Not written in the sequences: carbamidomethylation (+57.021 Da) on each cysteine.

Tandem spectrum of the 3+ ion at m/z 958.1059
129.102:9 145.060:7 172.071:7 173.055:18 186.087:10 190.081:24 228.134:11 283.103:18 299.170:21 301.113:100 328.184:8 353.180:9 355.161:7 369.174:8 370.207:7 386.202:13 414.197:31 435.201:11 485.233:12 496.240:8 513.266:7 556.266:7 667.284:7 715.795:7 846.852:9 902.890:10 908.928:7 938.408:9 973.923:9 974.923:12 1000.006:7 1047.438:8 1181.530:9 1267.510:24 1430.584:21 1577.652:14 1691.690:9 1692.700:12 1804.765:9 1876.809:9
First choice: DGQIVDANLAALNFYGYNHETMCQK 0.99
Chemical formula: C124H186N34O41S2
Theoretical neutral mass: 2871.2956 Da
Precursor mass error: +0.1 ppm
Measured neutral mass: 2871.296 Da
Assignments:
301.113  b3
414.197  b4
1267.510  y10
299.170  int GQI
1430.584  y11
283.103  b3-18
173.055  b2
1577.652  y12
386.202  a4
1692.700  y13+i
435.201  y3
228.134  int NL
186.087  int GQ
902.890  y14^2
973.923  y16^2
938.408  y15^2
129.102  y1-18
1804.765  y14
1691.690  y13
1047.438  y8
496.240  b5-17
328.184  int IVD
667.284  y5
513.266  b5
370.207  int ANLA
145.060  a2
715.795  y11^2

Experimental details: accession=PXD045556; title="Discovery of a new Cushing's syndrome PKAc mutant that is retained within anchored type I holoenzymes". Species in the dataset: Escherichia coli and Homo sapiens.